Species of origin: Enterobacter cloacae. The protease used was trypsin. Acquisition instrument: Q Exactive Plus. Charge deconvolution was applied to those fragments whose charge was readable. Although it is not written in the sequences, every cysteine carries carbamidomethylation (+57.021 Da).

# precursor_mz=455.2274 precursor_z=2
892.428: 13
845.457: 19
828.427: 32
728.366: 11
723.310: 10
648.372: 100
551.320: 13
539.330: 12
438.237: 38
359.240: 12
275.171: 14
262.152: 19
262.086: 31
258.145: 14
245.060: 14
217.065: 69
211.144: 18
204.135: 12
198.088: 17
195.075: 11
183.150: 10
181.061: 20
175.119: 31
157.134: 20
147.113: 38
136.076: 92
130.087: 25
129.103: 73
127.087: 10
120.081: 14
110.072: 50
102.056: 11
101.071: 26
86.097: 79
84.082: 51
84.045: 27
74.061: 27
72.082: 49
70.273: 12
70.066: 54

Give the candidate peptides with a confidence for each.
{"M(+15.99)NPLYQK": 0.99}

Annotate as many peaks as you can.
648.372: y5+
136.076: imm(Y)
86.097: imm(L/I)
129.103: y1-H2O+
70.066: imm(P)
84.082: imm(K-NH3)
147.113: y1+
438.237: y3+
262.086: b2+
84.045: imm(Q-NH3)
101.071: imm(Q)
130.087: y1-NH3+
211.144: internal PL
198.088: b2-CH4SO+
275.171: y2+
258.145: y2-NH3+
245.060: b2-NH3+
551.320: y4+
183.150: internal PL-CO